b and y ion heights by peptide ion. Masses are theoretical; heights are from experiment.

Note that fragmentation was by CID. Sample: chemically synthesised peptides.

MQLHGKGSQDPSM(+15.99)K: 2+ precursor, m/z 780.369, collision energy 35
mass=260.106, height=30 (b2)
mass=294.148, height=20 (y2)
mass=373.190, height=30 (b3)
mass=478.233, height=579 (y4)
mass=510.249, height=50 (b4)
mass=567.271, height=50 (b5)
mass=593.260, height=20 (y5)
mass=594.277, height=40 (y11^2)
mass=633.798, height=10 (b12^2)
mass=650.819, height=60 (y12^2)
mass=695.366, height=70 (b6)
mass=707.316, height=60 (b13^2)
mass=721.319, height=10 (y6)
mass=752.387, height=30 (b7)
mass=808.351, height=10 (y7)
mass=865.372, height=120 (y8)
mass=967.478, height=20 (b9)
mass=993.467, height=20 (y9)
mass=1050.488, height=140 (y10)
mass=1082.505, height=999 (b10)
mass=1187.547, height=30 (y11)
mass=1300.631, height=10 (y12)

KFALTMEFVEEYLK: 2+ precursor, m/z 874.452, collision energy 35
mass=260.197, height=50 (y2)
mass=276.171, height=50 (b2)
mass=347.208, height=50 (b3)
mass=423.260, height=140 (y3)
mass=460.292, height=190 (b4)
mass=484.749, height=30 (b8^2)
mass=528.766, height=30 (y8^2)
mass=534.283, height=70 (b9^2)
mass=552.303, height=240 (y4)
mass=561.340, height=110 (b5)
mass=594.286, height=10 (y9^2)
mass=598.805, height=40 (b10^2)
mass=644.810, height=20 (y10^2)
mass=663.326, height=80 (b11^2)
mass=681.345, height=250 (y5)
mass=692.380, height=150 (b6)
mass=701.352, height=30 (y11^2)
mass=736.871, height=30 (y12^2)
mass=744.858, height=40 (b12^2)
mass=780.414, height=210 (y6)
mass=801.400, height=110 (b13^2)
mass=810.405, height=100 (y13^2)
mass=821.423, height=260 (b7)
mass=927.482, height=500 (y7)
mass=968.491, height=140 (b8)
mass=1056.525, height=529 (y8)
mass=1067.559, height=220 (b9)
mass=1187.565, height=709 (y9)
mass=1196.602, height=250 (b10)
mass=1288.613, height=999 (y10)
mass=1325.645, height=270 (b11)
mass=1401.697, height=340 (y11)
mass=1472.734, height=559 (y12)
mass=1488.708, height=210 (b12)
mass=1601.792, height=210 (b13)
mass=1619.803, height=450 (y13)

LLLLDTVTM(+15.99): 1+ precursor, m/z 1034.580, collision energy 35
mass=340.259, height=50 (b3)
mass=366.169, height=20 (y3)
mass=453.344, height=40 (b4)
mass=467.217, height=120 (y4)
mass=568.370, height=200 (b5)
mass=582.244, height=110 (y5)
mass=669.418, height=250 (b6)
mass=695.328, height=180 (y6)
mass=768.487, height=999 (b7)
mass=808.412, height=180 (y7)
mass=869.534, height=330 (b8)